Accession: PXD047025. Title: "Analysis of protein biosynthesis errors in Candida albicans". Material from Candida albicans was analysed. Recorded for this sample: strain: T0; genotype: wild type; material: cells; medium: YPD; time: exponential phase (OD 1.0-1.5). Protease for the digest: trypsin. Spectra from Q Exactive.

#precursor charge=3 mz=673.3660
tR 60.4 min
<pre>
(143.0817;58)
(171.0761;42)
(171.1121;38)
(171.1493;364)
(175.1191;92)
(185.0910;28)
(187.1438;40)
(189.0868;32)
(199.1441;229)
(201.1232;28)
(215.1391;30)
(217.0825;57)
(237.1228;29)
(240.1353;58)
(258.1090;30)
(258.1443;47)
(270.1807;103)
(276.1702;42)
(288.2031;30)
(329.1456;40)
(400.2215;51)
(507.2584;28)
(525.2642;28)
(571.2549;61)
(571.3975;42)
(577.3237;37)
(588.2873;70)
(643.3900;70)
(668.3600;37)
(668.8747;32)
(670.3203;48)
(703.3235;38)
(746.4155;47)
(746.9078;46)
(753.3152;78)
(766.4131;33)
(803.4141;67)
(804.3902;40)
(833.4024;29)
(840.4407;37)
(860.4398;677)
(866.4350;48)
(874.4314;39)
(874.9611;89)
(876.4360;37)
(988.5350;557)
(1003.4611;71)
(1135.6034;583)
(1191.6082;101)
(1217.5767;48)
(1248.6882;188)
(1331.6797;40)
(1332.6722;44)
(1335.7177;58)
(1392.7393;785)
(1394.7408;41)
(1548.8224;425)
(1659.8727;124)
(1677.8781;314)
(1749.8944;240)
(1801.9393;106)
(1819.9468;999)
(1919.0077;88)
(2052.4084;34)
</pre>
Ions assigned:
y1+: 175.1191
y2+: 288.2031
y6+: 643.3900
y7+: 803.4141
y8+: 860.4398
y9+: 988.5350
y10+: 1135.6034
y11+: 1248.6882
y12+: 1335.7177
y12++: 668.3600
y13+: 1392.7393
y14++: 746.4155
y15+: 1548.8224
y16+: 1677.8781
y17++: 874.9611
y18+: 1819.9468
y19+: 1919.0077
b2+: 199.1441
b3+: 270.1807
y15-NH3++: 766.4131
y16-H2O+: 1659.8727
y18-H2O+: 1801.9393
a2+: 171.1493
internal AA: 143.0817
internal VA: 171.1121
internal SL: 201.1232
internal GSL-H2O: 240.1353
internal AEG: 258.1090
internal GSL: 258.1443
internal FK: 276.1702
internal AAEG: 329.1456
Candidate sequences:
- VVAAEGVGSLFKGC[Carbamidomethyl]GANILR (prob. 99%)
Modified residues: carbamidomethylation on C14
Precursor mass error: -0.8 ppm
Matched intensity: 79%
Backbone bonds with an ion: 16 of 19
From protein: ADP/ATP translocase (PET9, Q5A516)
Position in protein: 258-277
Protein's organism: Candida albicans
Observed mass: 2017.076 Da
Residues whose order the peaks leave open: G15-I18